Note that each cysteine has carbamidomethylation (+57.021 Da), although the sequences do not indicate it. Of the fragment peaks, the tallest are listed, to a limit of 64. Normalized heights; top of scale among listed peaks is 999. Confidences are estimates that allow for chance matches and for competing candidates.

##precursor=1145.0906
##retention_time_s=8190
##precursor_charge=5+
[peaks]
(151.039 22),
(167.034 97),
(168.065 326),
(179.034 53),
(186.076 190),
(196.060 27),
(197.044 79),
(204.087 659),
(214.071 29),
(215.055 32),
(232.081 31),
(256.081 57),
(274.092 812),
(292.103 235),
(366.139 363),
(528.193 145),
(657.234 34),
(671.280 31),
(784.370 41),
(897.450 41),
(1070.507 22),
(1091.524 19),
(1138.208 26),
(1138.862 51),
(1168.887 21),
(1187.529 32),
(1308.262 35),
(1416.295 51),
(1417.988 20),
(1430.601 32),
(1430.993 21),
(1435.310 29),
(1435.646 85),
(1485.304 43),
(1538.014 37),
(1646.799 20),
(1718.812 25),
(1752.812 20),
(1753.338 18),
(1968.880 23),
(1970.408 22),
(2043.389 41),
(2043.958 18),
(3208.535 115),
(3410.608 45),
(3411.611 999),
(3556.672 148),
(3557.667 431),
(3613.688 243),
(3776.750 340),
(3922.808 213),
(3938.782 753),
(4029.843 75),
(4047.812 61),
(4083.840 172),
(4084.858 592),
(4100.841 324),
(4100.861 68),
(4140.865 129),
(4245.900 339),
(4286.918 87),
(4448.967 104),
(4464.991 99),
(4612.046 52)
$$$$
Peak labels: none
Top candidate: none found

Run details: The sample derives from Carassius carassius. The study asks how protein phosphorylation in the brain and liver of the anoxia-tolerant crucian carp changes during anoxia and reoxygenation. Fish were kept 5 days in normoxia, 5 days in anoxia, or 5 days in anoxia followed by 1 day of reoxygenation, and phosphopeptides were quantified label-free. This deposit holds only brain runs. Proteins were proteolysed with trypsin. MS used: Q Exactive.